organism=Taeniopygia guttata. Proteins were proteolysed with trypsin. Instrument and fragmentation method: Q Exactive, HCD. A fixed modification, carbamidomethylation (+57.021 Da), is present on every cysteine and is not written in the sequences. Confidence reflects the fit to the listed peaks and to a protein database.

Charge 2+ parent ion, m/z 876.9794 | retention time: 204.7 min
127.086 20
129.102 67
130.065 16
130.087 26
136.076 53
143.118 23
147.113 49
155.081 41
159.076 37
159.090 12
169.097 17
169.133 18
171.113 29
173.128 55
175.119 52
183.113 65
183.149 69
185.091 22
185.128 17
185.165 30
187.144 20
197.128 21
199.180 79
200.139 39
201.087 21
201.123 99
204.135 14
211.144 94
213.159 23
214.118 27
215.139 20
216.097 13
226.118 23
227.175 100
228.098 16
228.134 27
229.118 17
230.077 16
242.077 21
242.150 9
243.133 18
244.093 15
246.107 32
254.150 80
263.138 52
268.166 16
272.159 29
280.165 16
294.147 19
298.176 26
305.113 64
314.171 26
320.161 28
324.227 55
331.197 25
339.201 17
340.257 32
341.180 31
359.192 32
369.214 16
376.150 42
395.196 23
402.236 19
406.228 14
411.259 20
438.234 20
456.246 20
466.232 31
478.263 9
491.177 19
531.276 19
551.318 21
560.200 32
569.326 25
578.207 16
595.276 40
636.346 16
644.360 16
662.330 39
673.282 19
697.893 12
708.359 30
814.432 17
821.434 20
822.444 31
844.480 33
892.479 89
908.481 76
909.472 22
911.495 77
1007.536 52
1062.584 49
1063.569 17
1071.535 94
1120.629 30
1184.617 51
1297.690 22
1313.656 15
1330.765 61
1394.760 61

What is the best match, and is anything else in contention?
ISASPLLYSLLEATM[Oxidation]K
Confidence: 99%

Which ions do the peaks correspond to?
b2 201.12
y9 1071.54
b3-H2O 254.15
y8 908.48
y1-H2O 129.10
b2-H2O 183.11
y12 1394.76
y12-CH4SO 1330.77
int. PLL 324.23
a2 173.13
Y immonium 136.08
y9-CH4SO 1007.54
y10 1184.62
y1 147.11
y5 595.28
y8-CH4SO 844.48
int. SAS 246.11
b4 359.19
b4-H2O 341.18
y4 466.23
y10-CH4SO 1120.63
y6 708.36
b3 272.16
int. LEA 314.17
y1-NH3 130.09
int. SPL 298.18
b6 569.33
a4 331.20
y3 395.20
y11 1297.69
b6-H2O 551.32
b5 456.25
int. SPLL 411.26
b5-H2O 438.23
y7 821.43
y4-CH4SO 402.24
y5-CH4SO 531.28
y2 294.15
int. SAS-H2O 228.10
int. SPL-H2O 280.17
int. ASPL 369.21
y6-CH4SO 644.36
y12 2+ 697.89

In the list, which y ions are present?
y1, y2, y3, y4, y5, y6, y7, y8, y9, y10, y11 and y12.

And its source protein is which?
Transferrin receptor protein 1 (TFRC, A0A674GYL2), residues 508 to 523.

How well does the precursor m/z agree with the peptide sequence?
By calculation the m/z is 876.9762, which means an error of +3.6 ppm.